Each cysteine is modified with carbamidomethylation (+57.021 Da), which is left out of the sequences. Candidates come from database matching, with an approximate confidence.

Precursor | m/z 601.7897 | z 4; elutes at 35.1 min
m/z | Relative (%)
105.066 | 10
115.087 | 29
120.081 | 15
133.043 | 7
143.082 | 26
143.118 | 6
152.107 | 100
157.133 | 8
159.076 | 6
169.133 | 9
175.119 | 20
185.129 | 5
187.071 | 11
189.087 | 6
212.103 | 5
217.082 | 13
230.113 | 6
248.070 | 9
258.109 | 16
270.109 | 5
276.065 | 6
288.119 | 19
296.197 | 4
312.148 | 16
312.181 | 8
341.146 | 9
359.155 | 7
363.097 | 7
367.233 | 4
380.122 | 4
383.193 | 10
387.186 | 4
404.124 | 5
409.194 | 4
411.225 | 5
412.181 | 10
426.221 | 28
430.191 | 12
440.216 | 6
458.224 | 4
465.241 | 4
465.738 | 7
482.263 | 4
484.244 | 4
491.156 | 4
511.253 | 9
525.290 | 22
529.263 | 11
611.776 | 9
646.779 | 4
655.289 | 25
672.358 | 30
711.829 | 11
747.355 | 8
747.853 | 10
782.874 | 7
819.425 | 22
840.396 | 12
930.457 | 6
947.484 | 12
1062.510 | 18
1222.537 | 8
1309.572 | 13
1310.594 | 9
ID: AASEAVK(cr)DAALSCDQFFVNHR - almost certain
Modifications: crotonylation on K7; Calculated mass: 2403.1277 Da; Mass error: +0.8 ppm; Backbone bonds with an ion: 18 of 20; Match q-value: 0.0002; Protein: Small ribosomal subunit protein uS2 (rpsB, P0A7V2); Protein positions: 75-95
What each peak is: 175.12 (y1); 312.18 (y2); 426.22 (y3); 525.29 (y4); 672.36 (y5); 819.43 (y6); 947.48 (y7); 1062.51 (y8); 1222.54 (y9); 611.78 (y9++); 1309.57 (y10); 655.29 (y10++); 711.83 (y11++); 747.36 (y12++); 782.87 (y13++); 143.08 (b2); 230.11 (b3); 359.16 (b4); 430.19 (b5); 529.26 (b6); 409.19 (y3-NH3); 930.46 (y7-NH3); 465.74 (y7-NH3++); 646.78 (y10-NH3++); 212.10 (b3-H2O); 341.15 (b4-H2O); 412.18 (b5-H2O); 511.25 (b6-H2O); 115.09 (a2); 157.13 (int(AL-CO)); 159.08 (int(AS)); 185.13 (int(AL)); 187.07 (int(DA)); 189.09 (int(SE-CO)); 217.08 (int(SE)); 248.07 (int(SC)); 258.11 (int(DAA)); 270.11 (int(ASE-H2O)); 276.07 (int(CD)); 288.12 (int(ASE)); 296.20 (int(VK(cr))); 363.10 (int(SCD)); 367.23 (int(AVK(cr))); 383.19 (int(K(cr)DA)); 387.19 (int(SEAV)); 404.12 (int(CDQ)); 411.23 (int(VK(cr)D)); 482.26 (int(AVK(cr)D)); 491.16 (int(SCDQ)); 120.08 (imm(F)); 133.04 (imm(C(cam))); 747.85 (y12++ 13C)

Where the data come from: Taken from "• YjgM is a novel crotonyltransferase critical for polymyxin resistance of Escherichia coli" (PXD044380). The sample under study is from Escherichia coli. Sample conditions: material: whole-cell protein; genotype: wild type; extract: crotonyl-lysine peptide enrichment. Cleaved with trypsin. The instrument was Q Exactive, and the fragmentation method was HCD.